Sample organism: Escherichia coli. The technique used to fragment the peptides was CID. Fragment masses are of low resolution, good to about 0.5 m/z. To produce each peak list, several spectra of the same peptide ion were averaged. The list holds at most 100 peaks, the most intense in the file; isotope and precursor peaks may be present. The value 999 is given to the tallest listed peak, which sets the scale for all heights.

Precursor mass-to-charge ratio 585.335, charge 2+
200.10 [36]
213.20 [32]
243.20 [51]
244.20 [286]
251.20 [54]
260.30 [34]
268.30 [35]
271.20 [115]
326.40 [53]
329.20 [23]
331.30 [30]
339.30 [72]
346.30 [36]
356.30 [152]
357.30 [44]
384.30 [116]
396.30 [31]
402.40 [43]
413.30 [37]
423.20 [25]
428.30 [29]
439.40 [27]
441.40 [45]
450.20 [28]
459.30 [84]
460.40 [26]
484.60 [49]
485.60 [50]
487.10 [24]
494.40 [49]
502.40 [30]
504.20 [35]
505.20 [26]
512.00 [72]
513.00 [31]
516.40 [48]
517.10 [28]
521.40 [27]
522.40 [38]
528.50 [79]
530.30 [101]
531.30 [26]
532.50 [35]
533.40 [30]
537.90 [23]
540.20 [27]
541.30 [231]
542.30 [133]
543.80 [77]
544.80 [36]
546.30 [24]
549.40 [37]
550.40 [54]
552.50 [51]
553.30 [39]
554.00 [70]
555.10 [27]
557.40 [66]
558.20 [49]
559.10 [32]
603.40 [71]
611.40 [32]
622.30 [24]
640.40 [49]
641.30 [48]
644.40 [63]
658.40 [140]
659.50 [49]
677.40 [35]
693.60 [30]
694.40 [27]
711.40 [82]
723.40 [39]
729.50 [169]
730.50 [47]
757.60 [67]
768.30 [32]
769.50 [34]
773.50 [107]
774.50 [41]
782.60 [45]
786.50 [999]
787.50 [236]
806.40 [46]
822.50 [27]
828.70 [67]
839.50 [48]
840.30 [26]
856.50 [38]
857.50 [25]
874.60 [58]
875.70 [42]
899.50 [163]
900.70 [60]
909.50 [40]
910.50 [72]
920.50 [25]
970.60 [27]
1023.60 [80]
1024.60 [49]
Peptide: AGAAIGAQAGAALK [high, 99%]
Chemical formula: C50H88N16O16 | Monoisotopic mass: 1168.6564 Da | From protein: Succinate semialdehyde dehydrogenase [NAD(P)+] Sad (sad, P76149) | Location: 216-229 | Taxon: Escherichia coli | Stretches of unproven order: A1-A3, G10-A11
Annotation:
y9	786.50
y9 isotope	787.50
y8	729.50
y10	899.50
a5	356.30
y7	658.40
b5 or y4-H2O	384.30
b4	271.20
y6	530.30
y5	459.30
b9	711.40
b13	1023.60
b12	910.50
y7 isotope	659.50
b11	839.50
y8 isotope	730.50
a6	413.30
b3	200.10
y2	260.30
y3	331.30
y11	970.60
y5 isotope	460.40
y6 isotope	531.30
b6-H2O	423.20